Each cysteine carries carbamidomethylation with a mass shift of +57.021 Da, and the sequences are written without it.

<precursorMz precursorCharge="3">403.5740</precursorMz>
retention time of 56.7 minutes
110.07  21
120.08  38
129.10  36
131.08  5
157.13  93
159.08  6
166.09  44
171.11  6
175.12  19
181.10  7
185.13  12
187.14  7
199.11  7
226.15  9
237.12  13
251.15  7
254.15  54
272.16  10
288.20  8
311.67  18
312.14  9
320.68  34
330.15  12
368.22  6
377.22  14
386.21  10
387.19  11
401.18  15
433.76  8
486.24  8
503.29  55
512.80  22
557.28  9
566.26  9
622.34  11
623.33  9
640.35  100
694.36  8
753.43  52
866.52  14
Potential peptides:
1. ALGTLLHTNLR | 0.99
Chemical formula: C53H93N17O15
Bond coverage: 7 of 10
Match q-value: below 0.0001
Protein match: Neurogenic locus notch homolog protein 2 (NOTCH2, Q04721)
Protein's organism: Homo sapiens
Order not shown by the fragments: A1-L2, G3-T4, T8-N9
Interpreted peaks: H immonium (110.07), int(GT-CO) (131.08), a2 (157.13), int(GT) (159.08), int(LG) (171.11), y1 (175.12), b2 (185.13), int(LH) (251.15), int(LGT-H2O) (254.15), int(LGT) (272.16), y2 (288.20), y5-H2O²⁺ (311.67), y5²⁺ (320.68), y6-H2O²⁺ (368.22), y6²⁺ (377.22), y7²⁺ (433.76), y4 (503.29), y9²⁺ (512.80), y5-H2O (622.34), y5 (640.35), y6 (753.43), y7 (866.52)

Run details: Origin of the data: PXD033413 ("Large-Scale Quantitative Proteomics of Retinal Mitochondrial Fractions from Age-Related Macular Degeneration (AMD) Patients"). Organism: Homo sapiens. The sample: material: retinal pigment epithelium, organelle-enriched fraction; clinical group: no AMD (Minnesota Grading System stage 1). The digesting enzyme was trypsin. The mass spectrometer was Orbitrap Fusion Lumos.